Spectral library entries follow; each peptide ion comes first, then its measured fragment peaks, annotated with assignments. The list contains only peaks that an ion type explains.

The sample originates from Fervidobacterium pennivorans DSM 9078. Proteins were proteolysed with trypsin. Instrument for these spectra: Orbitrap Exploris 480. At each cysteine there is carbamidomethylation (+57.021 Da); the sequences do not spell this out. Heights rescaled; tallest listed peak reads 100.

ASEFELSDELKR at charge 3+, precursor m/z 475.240
(120.081, 94) [imm. F] / (131.081, 45) [a2] / (141.066, 19) [b2-18] / (159.076, 32) [b2] / (173.128, 12) [internal-LS-28] / (175.119, 38) [y1] / (189.087, 22) [internal-SE-28] / (199.071, 11) [internal-SE-18]
(201.123, 9) [internal-LS] / (215.139, 15) [internal-EL-28] / (217.082, 26) [internal-SE] / (225.124, 4) [internal-EL-18] / (243.135, 5) [internal-EL] / (249.123, 53) [internal-EF-28] / (259.108, 12) [internal-EF-18] / (264.169, 5) [y4-18^2]
(270.109, 16) [b3-18] / (277.118, 41) [internal-EF] / (288.119, 4) [b3] / (303.214, 10) [y2] / (330.687, 7) [y5^2] / (364.151, 5) [internal-SEF] / (374.203, 20) [y6^2] / (388.150, 9) [internal-EFE-18]
(406.161, 5) [internal-EFE] / (416.297, 13) [y3] / (430.745, 28) [y7^2] / (486.262, 24) [y8-18^2] / (493.191, 5) [internal-SEFE] / (495.265, 9) [y8^2] / (545.340, 26) [y4] / (568.800, 17) [y9^2]
(624.315, 8) [y10-18^2] / (660.367, 28) [y5] / (729.382, 6) [y6-18] / (747.398, 100) [y6] / (860.483, 70) [y7] / (971.513, 8) [y8-18] / (989.526, 35) [y8] / (1136.586, 12) [y9]
Match confidence: 99%

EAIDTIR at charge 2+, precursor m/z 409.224
(157.133, 29) [internal-AI-28] / (158.092, 2) [y1-17] / (173.092, 23) [a2] / (175.119, 22) [y1] / (183.077, 14) [b2-18] / (185.128, 8) [internal-AI] / (187.144, 2) [internal-TI-28] / (201.087, 11) [b2]
(201.124, 3) [internal-ID-28] / (215.138, 2) [internal-TI] / (217.082, 4) [internal-DT] / (229.118, 7) [internal-ID] / (271.177, 5) [y2-17] / (288.203, 10) [y2] / (296.161, 3) [b3-18] / (300.180, 2) [y5-18^2]
(309.184, 2) [y5^2] / (312.156, 4) [internal-IDT-18] / (330.167, 1) [internal-IDT] / (371.239, 1) [y3-18] / (389.250, 44) [y3] / (486.267, 18) [y4-18] / (504.277, 100) [y4] / (512.234, 1) [b5-18]
(599.349, 2) [y5-18] / (617.360, 35) [y5] / (688.396, 7) [y6]
Match confidence: 99%